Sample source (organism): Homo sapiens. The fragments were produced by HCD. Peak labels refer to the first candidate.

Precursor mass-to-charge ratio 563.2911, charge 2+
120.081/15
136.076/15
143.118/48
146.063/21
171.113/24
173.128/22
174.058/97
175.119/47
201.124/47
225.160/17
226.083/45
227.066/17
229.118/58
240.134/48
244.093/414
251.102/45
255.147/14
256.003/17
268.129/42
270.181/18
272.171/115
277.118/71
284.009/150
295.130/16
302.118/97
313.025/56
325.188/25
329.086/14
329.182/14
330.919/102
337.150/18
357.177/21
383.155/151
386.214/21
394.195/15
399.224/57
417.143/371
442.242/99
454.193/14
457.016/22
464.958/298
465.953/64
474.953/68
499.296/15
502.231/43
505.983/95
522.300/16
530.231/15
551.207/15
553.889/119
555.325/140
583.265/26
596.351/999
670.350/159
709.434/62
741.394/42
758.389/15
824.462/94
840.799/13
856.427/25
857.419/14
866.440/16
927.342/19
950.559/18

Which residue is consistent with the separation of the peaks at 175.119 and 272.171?
A gap of 97.052 fits proline (P), residue mass 97.053.

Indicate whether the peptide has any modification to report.
Reportable modification: yes; acetylation on the N-terminus.

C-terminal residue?
Arginine (R).

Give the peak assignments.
[(175.119, "y1 +R"), (272.171, "y2 +P"), (386.214, "y3 +N"), (499.296, "y4 +I"), (596.351, "y5 +P"), (709.434, "y6 +I"), (824.462, "y7 +D"), (174.058, "b1 +(+42.01)-M"), (302.118, "b2 +Q"), (417.143, "b3 +D"), (530.231, "b4 +I"), (255.147, "y2-NH3"), (146.063, "a1"), (502.231, "a4"), (201.124, "internal DI-CO"), (229.118, "internal DI"), (244.093, "internal QD"), (325.188, "internal PIN"), (357.177, "internal QDI")]

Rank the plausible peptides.
- (+42.01)-MQDIPINPR [0.99]

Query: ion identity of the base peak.
Peak m/z 596.351 -> y5: the last 5 residues (PINPR), charge 1+.